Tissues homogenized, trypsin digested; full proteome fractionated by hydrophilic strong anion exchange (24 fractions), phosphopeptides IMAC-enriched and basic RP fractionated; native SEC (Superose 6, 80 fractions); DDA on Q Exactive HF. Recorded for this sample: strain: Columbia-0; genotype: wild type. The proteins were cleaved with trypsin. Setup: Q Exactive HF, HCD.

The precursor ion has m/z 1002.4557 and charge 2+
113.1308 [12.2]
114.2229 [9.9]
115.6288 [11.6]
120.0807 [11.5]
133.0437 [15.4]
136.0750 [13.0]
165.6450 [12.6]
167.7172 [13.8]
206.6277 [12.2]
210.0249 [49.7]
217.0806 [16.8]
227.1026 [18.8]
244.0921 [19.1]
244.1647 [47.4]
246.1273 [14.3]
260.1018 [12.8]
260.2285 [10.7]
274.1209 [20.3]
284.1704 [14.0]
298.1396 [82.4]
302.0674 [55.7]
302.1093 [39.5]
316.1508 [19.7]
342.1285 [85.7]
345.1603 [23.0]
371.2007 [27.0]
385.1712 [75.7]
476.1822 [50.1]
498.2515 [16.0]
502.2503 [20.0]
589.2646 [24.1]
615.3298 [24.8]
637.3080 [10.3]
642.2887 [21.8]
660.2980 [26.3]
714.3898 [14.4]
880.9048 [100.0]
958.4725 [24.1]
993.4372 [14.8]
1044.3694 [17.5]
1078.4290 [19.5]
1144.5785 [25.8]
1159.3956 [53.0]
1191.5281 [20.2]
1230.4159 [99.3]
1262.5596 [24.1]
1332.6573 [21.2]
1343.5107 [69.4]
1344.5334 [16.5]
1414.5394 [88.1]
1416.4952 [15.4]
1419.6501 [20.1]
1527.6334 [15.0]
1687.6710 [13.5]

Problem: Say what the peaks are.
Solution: 880.9048 -> y16^2; 342.1285 -> PED internal; 298.1396 -> SVE-H2O internal; 371.2007 -> y3; 1144.5785 -> y10; 615.3298 -> y5; 958.4725 -> y8; 1332.6573 -> y12; 1419.6501 -> y13; 502.2503 -> y4; 316.1508 -> SVE internal; 244.0921 -> b2; 993.4372 -> parent-H2O^2; 714.3898 -> y6; 284.1704 -> y2

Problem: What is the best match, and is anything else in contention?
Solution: ENPEDSTSSVEDVLMSHK [90%]